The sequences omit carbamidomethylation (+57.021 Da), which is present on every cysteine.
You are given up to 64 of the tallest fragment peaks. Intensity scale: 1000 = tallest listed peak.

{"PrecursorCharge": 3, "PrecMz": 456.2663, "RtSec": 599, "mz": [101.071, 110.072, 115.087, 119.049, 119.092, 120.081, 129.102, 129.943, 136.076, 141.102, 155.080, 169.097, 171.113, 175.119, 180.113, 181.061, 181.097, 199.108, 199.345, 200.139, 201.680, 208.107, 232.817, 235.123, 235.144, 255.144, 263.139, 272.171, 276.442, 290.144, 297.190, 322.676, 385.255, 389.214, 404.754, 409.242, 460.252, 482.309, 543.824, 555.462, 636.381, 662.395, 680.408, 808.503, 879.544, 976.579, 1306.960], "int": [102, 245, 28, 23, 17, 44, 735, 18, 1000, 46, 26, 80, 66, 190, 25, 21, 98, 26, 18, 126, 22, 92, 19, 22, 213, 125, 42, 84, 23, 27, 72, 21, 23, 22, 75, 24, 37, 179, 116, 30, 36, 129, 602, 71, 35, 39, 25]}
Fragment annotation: {"175.119": "y1 +R", "272.171": "y2 +P", "385.255": "y3 +L", "482.309": "y4 +P", "680.408": "y6 +PT", "808.503": "y7 +K", "404.754": "y7^2", "879.544": "y8 +A", "263.139": "b2 +VY", "255.144": "y2-NH3", "662.395": "y6-H2O", "543.824": "y10-H2O^2", "235.144": "a2", "141.102": "int(PA-CO)", "169.097": "int(PA)", "171.113": "int(PT-CO)", "181.097": "int(PT-H2O)", "199.108": "int(PT)", "200.139": "int(AK)", "297.190": "int(PAK)", "409.242": "int(PTPL)", "101.071": "Q immonium", "136.076": "Y immonium"}
Top hit: VYQPAKPTPLPR (99%)
Modifications: none | Elemental formula: C64H103N17O16 | Theoretical neutral mass: 1365.7769 Da | Precursor error: +0.1 ppm | Protein match: Palmdelphin (PALMD, Q9NP74) | Residues: 472-483 | Species: Homo sapiens | Measured neutral mass: 1365.777 Da | Order taken from the database: V1-Y2, Q3-P4, P7-T8

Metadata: The sample was taken from Homo sapiens. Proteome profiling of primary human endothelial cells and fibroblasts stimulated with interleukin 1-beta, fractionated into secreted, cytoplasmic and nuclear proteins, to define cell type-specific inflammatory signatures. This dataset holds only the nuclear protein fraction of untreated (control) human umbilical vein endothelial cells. Recorded for this sample: strain: primary human umbilical vein endothelial cells (HUVEC); material: cells; extract: nuclear protein fraction; treatment: untreated control; method: Q Exactive, data-dependent label-free. Note that fragmentation was by HCD.